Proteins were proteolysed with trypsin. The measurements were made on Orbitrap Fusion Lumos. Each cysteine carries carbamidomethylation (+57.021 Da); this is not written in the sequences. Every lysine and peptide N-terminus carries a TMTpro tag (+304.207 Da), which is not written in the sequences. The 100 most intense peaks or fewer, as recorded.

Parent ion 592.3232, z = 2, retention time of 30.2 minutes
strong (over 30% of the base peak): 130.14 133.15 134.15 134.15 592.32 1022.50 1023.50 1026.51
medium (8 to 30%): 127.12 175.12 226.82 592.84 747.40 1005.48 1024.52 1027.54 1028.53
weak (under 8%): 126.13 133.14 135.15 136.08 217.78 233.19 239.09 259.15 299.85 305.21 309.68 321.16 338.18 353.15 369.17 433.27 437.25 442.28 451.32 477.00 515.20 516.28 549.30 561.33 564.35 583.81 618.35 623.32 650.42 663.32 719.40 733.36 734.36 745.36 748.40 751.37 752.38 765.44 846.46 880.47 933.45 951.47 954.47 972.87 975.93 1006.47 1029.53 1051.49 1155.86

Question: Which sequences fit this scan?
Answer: QQGEVYR (confidence 99%)

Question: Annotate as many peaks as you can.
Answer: {"175.12": "y_1", "338.18": "y_2", "437.25": "y_3", "623.32": "y_5", "751.37": "y_6", "433.27": "b_1", "561.33": "b_2", "618.35": "b_3", "747.40": "b_4", "846.46": "b_5", "321.16": "y_2-NH3", "733.36": "y_6-H2O", "719.40": "a_4", "583.81": "prec-NH3(2+)", "592.32": "prec(2+)", "136.08": "imm Y", "305.21": "tag ion", "126.13": "tag reporter", "127.12": "tag reporter", "130.14": "tag reporter", "133.14": "tag reporter", "133.15": "tag reporter", "134.15": "tag reporter", "134.15": "tag reporter", "135.15": "tag reporter", "748.40": "b_4 isotope", "752.38": "y_6 isotope"}

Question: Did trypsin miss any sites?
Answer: Zero.